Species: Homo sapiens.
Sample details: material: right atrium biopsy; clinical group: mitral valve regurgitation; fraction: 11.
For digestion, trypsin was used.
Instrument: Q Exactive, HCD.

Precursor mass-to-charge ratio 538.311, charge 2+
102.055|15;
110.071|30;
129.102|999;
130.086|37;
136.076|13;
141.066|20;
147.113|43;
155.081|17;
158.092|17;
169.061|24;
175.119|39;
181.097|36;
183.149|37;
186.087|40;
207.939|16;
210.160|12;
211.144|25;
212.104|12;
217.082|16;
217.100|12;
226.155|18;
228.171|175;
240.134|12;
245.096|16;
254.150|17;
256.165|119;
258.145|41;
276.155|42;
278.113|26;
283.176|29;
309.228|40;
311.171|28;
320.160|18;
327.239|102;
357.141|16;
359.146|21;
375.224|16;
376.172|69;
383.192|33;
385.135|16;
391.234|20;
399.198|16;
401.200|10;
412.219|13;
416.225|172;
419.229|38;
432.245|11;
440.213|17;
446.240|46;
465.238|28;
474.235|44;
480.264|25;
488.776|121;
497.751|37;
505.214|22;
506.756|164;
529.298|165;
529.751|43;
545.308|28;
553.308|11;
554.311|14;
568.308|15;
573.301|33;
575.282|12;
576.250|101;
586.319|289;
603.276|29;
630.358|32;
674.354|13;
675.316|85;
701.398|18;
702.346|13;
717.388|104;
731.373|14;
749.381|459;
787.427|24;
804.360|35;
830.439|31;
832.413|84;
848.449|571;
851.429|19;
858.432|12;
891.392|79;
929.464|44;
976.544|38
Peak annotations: 147.113 y1 +K; 276.155 y2 +E; 375.224 y3 +V; 432.245 y4 +G; 529.298 y5 +P; 586.319 y6 +G; 749.381 y7 +Y; 848.449 y8 +V; 976.544 y9 +K; 488.776 y9++; 228.171 b2 +VK; 327.239 b3 +V; 701.398 b7; 129.102 y1-H2O; 130.086 y1-NH3; 258.145 y2-H2O; 568.308 y6-H2O; 731.373 y7-H2O; 830.439 y8-H2O; 480.264 y9-NH3++; 210.160 b2-H2O; 211.144 b2-NH3; 309.228 b3-H2O; 155.081 internal-GP; 212.104 internal-GPG; 254.150 internal-PGV; 311.171 internal-GPGV; 320.160 internal-VYG; 383.192 internal-PGVE; 391.234 internal-KVY; 102.055 Imm-E; 136.076 Imm-Y
Call: VKVYGPGVEK
Certainty: near certain
Elemental formula: C50H82N12O14; Backbone bonds with an ion: 9 of 9; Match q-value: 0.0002; Organism: Homo sapiens; Precursor neutral mass: 1074.607 Da
Probable co-eluting peptide: M(ox)PDSTLPGSR/2 at m/z 538.76, with 175.119 y1; 245.096 b2; 416.225 y4; 630.358 y6; 717.388 y7; 832.413 y8; 929.464 y9